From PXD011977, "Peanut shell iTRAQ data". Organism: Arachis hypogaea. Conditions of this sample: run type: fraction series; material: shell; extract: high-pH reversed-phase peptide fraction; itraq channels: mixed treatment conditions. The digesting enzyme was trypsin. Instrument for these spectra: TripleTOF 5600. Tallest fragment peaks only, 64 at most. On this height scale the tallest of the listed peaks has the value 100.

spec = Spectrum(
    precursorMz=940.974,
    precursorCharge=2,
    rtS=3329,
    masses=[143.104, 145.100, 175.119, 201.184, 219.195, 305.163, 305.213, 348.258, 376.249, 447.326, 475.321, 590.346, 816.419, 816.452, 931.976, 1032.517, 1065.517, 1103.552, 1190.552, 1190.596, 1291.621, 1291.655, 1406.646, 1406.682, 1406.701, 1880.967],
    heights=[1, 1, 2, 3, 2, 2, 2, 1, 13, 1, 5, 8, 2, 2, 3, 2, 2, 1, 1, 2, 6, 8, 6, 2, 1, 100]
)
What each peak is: 175.119: y(1) +R, 816.452: y(6), 1032.517: y(8) +SE, 1103.552: y(9) +A, 1190.596: y(10) +S, 1291.621: y(11) +T, 1406.646: y(12) +D, 376.249: b(1) +(itraq8)-A, 475.321: b(2) +V, 590.346: b(3) +D, 1065.517: b(8), 305.163: y(2)-NH3, 348.258: a(1), 447.326: a(2), 931.976: precursor-H2O++, 1880.967: precursor, 305.213: whole tag
Possible peptides:
1. (itraq8)-AVDTSASELFSFFR (firm, 99%)
Chemical formula: C79[13C]7H129N20[15N]O26; Calculated monoisotopic mass: 1879.9623 Da; Explained intensity: 88%; Cleavages seen: 8 of 13